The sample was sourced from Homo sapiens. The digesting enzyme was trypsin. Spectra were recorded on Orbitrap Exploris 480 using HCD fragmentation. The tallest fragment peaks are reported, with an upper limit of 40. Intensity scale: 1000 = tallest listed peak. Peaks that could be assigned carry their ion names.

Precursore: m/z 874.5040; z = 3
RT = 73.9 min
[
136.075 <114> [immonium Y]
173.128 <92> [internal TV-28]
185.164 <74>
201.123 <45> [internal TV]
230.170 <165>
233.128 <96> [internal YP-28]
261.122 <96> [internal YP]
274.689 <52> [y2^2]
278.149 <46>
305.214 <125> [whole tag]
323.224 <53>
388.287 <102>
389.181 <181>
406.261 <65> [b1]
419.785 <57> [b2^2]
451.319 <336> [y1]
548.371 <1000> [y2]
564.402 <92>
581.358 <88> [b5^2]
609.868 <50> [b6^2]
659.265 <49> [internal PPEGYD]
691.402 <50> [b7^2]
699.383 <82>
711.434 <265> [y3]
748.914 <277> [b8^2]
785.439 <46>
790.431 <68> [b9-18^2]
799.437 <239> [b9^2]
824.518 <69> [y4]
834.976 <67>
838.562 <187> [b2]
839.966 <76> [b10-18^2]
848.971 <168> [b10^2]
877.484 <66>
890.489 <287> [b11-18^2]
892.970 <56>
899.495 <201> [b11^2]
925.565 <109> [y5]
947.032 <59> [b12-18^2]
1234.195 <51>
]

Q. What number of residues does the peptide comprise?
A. Residue count: 15.

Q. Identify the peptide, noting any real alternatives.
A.
1. (+304.21)-TK(+304.21)PPEGYDTVTLYPK(+304.21) 0.99

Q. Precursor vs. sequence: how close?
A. theoretical_mz=874.5051; error=-1.2 ppm.

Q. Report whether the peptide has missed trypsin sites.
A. The peptide contains none.